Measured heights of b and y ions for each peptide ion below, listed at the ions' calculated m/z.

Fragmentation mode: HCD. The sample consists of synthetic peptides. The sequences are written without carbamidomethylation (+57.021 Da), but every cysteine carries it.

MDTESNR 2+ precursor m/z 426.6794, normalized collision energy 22
175.119 ... 21 = y1
247.075 ... 47 = b2
303.646 ... 5 = y5²⁺
348.122 ... 4 = b3
376.194 ... 27 = y3
505.237 ... 26 = y4
606.284 ... 94 = y5
721.311 ... 100 = y6

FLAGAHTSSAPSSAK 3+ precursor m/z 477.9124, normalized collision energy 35
147.113 ... 53 = y1
218.150 ... 14 = y2
261.160 ... 32 = b2
305.182 ... 14 = y3
392.214 ... 12 = y4
418.211 ... 6 = y9²⁺
472.235 ... 14 = b10²⁺
486.741 ... 39 = y10²⁺
489.267 ... 38 = y5
522.259 ... 7 = y11²⁺
550.770 ... 20 = y12²⁺
560.304 ... 15 = y6
586.289 ... 100 = y13²⁺
642.831 ... 27 = y14²⁺
647.336 ... 24 = y7
734.368 ... 34 = y8
835.416 ... 43 = y9
972.474 ... 7 = y10

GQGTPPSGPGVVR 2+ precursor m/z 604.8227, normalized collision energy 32
175.119 ... 2 = y1
186.087 ... 16 = b2
243.109 ... 5 = b3
274.187 ... 2 = y2
336.195 ... 1 = y7²⁺
344.156 ... 7 = b4
373.256 ... 1 = y3
384.722 ... 11 = y8²⁺
430.277 ... 1 = y4
433.248 ... 100 = y9²⁺
441.209 ... 1 = b5
483.772 ... 1 = y10²⁺
527.330 ... 3 = y5
538.262 ... 1 = b6
584.352 ... 4 = y6
625.294 ... 1 = b7
671.383 ... 4 = y7
682.315 ... 1 = b8
768.436 ... 19 = y8
865.489 ... 63 = y9
935.458 ... 1 = b11
966.537 ... 1 = y10
1023.558 ... 8 = y11

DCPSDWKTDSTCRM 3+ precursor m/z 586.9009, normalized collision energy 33
150.058 ... 5 = y1
276.065 ... 31 = b2
284.123 ... 5 = y4²⁺
327.639 ... 3 = y5²⁺
466.190 ... 6 = y3
499.723 ... 7 = y8²⁺
567.238 ... 6 = y4
592.763 ... 20 = y9²⁺
650.276 ... 11 = y10²⁺
654.270 ... 30 = y5
693.792 ... 35 = y11²⁺
742.319 ... 100 = y12²⁺
769.297 ... 19 = y6
870.344 ... 62 = y7
998.439 ... 23 = y8
1184.519 ... 12 = y9
1299.546 ... 4 = y10

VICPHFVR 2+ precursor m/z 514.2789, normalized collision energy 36
175.119 ... 18 = y1
213.160 ... 16 = b2
274.187 ... 7 = y2
279.661 ... 36 = y4²⁺
328.187 ... 16 = y5²⁺
373.190 ... 4 = b3
408.203 ... 9 = y6²⁺
421.256 ... 21 = y3
464.745 ... 1 = y7²⁺
558.315 ... 25 = y4
655.367 ... 100 = y5
815.398 ... 65 = y6
928.482 ... 6 = y7

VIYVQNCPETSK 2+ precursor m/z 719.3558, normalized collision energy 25
147.113 ... 4 = y1
213.160 ... 73 = b2
234.145 ... 13 = y2
335.193 ... 11 = y3
376.223 ... 73 = b3
464.235 ... 1 = y4
475.292 ... 18 = b4
482.214 ... 23 = y8²⁺
531.748 ... 13 = y9²⁺
561.288 ... 43 = y5
603.350 ... 7 = b5
613.280 ... 93 = y10²⁺
669.822 ... 12 = y11²⁺
717.393 ... 5 = b6
721.319 ... 26 = y6
835.361 ... 62 = y7
877.424 ... 7 = b7
963.420 ... 96 = y8
1062.488 ... 68 = y9
1103.519 ... 2 = b9
1204.567 ... 2 = b10
1225.552 ... 100 = y10
1291.599 ... 1 = b11
1338.636 ... 2 = y11

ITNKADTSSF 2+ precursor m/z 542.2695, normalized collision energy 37
166.086 ... 100 = y1
215.139 ... 17 = b2
253.118 ... 45 = y2
322.174 ... 1 = b6²⁺
329.182 ... 3 = b3
340.150 ... 2 = y3
372.698 ... 1 = b7²⁺
378.182 ... 1 = y7²⁺
416.214 ... 3 = b8²⁺
457.277 ... 4 = b4
528.314 ... 7 = b5
627.262 ... 1 = y6
643.341 ... 7 = b6
744.389 ... 4 = b7
755.357 ... 5 = y7
831.421 ... 3 = b8
869.400 ... 7 = y8
918.453 ... 2 = b9
970.448 ... 8 = y9

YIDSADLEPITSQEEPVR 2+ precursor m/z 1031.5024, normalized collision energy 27
175.119 ... 2 = y1
274.187 ... 1 = y2
277.155 ... 7 = b2
371.240 ... 12 = y3
392.182 ... 7 = b3
479.214 ... 3 = b4
500.283 ... 4 = y4
550.251 ... 4 = b5
578.304 ... 2 = y10²⁺
665.278 ... 14 = b6
757.384 ... 4 = y6
778.362 ... 7 = b7
844.416 ... 8 = y7
907.404 ... 12 = b8
945.464 ... 12 = y8
1004.457 ... 1 = b9
1058.548 ... 2 = y9
1117.541 ... 1 = b10
1155.600 ... 100 = y10
1218.589 ... 1 = b11
1284.643 ... 24 = y11
1305.621 ... 1 = b12
1397.727 ... 8 = y12
1433.679 ... 1 = b13
1512.754 ... 10 = y13
1562.722 ... 1 = b14
1583.791 ... 3 = y14
1670.823 ... 2 = y15
1785.850 ... 3 = y16